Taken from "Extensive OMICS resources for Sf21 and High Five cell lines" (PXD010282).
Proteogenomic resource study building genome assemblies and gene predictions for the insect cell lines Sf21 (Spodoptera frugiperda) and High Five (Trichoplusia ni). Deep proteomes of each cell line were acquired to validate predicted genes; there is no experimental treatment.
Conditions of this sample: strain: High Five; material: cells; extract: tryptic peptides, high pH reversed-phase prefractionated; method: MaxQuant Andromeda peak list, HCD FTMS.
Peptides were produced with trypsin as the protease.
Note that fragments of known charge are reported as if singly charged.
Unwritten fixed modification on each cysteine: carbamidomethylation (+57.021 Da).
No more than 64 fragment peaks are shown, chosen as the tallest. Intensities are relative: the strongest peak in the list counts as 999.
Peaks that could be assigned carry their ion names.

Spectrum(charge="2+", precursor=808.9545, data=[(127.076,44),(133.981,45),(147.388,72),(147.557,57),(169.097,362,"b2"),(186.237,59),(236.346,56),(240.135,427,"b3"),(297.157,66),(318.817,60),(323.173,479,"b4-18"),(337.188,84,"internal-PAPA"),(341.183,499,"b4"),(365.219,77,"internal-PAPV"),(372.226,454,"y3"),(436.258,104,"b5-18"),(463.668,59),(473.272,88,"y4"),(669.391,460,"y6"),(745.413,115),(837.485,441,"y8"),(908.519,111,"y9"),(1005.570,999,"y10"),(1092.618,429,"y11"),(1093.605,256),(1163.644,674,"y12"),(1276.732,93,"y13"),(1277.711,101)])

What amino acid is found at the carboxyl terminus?
Lysine, written K.

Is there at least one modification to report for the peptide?
No modification to report.

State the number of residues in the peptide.
Residues: 17.

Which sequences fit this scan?
- PAATIASPAPAPVTPQK (0.99)

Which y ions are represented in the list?
y3, y4, y6, y8, y9, y10, y11, y12 and y13.

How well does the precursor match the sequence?
The calculated m/z equals 808.9540; accordingly, the error equals +0.7 ppm.

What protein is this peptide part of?
Host cell factor 1 (LOC113499867, A0A7E5W6G8, Trichoplusia ni), residues 443 to 459.

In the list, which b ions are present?
b2, b3 and b4.